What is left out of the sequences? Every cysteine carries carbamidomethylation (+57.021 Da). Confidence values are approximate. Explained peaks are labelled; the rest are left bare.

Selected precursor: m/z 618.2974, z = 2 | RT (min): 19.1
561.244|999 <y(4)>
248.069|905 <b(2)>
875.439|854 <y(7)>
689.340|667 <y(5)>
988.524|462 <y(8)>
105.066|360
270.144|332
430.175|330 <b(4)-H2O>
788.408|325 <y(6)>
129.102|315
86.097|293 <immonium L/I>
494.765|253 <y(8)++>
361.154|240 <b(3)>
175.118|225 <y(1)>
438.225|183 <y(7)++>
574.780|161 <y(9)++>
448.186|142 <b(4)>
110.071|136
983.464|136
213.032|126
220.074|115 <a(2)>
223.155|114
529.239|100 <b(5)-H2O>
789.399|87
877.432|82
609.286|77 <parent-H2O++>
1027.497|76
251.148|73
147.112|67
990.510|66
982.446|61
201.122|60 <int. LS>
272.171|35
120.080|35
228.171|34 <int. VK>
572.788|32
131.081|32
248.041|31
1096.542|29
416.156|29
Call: SCLSVKPCER
Estimated probability: 99%
Calculated mass: 1234.5798 Da
Precursor mass error: +0.3 ppm
Intensity explained: 74%
Backbone bonds with an ion: 7 of 9
Protein: Uncharacterized protein (A0A7M7QY84)
Position in protein: 162-171
Organism: Nasonia vitripennis
Neutral mass: 1234.580 Da

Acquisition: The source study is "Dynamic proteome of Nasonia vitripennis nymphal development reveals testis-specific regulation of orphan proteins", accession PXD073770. Source organism: Nasonia vitripennis. Enzyme: trypsin. The instrument in this experiment was Q Exactive HF.